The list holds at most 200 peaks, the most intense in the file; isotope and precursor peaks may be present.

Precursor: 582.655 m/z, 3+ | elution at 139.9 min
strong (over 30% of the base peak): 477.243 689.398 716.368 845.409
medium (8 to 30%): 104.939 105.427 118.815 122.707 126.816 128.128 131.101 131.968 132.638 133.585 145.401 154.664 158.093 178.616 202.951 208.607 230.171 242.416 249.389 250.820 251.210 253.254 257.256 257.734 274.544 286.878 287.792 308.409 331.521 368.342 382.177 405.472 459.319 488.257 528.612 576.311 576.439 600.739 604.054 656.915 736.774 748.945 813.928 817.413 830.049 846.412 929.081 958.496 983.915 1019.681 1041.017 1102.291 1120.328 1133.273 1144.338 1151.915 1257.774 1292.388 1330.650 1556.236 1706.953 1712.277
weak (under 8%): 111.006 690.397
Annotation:
* 128.128 = tag reporter
* 158.093 = y1-NH3
* 230.171 = cleaved tag
* 477.243 = y5
* 488.257 = b2
* 576.311 = y6
* 689.398 = y7
* 690.397 = y7 isotope
* 716.368 = b4
* 817.413 = a5
* 845.409 = b5
* 846.412 = b5 isotope
* 958.496 = b6
Proposed peptide: [+229.1629]-EEIDEIVLVGGSTR (very high)
Modified residues: a TMT 6/10/11-plex tag on the N-terminus
Calculated monoisotopic mass: 1744.9410 Da
Share of listed intensity explained: 35%
Bond coverage: 7 of 13
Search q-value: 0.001
Stretches of unproven order: E1-E2, I3-D4, G10-R14

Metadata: The sample is from Mytilus galloprovincialis. Recorded for this sample: material: oocytes; multiplexed conditions: seawater control, DMSO 1.5 M, ethylene glycol 1.5 M, each cryoprotectant with flash freezing or monitored slow freezing; fraction: 1. Digest: trypsin. Instrument: LTQ Orbitrap Elite.